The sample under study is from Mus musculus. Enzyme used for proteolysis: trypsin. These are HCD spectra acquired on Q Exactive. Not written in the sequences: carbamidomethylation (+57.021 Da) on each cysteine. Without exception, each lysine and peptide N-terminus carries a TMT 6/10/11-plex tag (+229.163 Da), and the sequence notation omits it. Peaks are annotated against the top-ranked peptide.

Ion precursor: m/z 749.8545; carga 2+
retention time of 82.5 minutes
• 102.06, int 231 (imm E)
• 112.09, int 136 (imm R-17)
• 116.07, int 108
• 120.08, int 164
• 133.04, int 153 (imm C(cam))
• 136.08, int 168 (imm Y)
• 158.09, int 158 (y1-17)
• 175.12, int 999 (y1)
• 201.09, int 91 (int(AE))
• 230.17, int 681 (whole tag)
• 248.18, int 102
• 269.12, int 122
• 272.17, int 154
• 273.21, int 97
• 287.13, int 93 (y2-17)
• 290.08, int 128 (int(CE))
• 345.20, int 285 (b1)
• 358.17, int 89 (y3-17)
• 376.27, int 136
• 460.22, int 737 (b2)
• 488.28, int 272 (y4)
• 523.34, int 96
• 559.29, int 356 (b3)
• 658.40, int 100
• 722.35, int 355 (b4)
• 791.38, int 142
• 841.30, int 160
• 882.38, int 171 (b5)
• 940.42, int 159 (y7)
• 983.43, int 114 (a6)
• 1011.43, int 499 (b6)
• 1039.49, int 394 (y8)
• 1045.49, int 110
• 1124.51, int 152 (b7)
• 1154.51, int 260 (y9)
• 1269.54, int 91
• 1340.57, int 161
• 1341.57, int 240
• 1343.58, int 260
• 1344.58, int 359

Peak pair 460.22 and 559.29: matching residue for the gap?
The spacing comes out at 99.07. That corresponds to valine (V), residue mass 99.07.

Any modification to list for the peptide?
No, there is none to report.

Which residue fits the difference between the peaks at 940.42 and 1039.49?
The gap is 99.07, which matches valine (V), residue mass 99.07.

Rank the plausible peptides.
DDVYCELAER (confident)

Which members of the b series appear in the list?
b1, b2, b3, b4, b5, b6 and b7.

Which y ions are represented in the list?
y1, y4, y7, y8 and y9.

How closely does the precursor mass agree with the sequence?
The computed m/z is 749.8559; the error is therefore -1.9 ppm.

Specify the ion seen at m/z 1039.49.
What appears at m/z 1039.49 is y8, namely the last 8 residues (VYCELAER), charge 1+.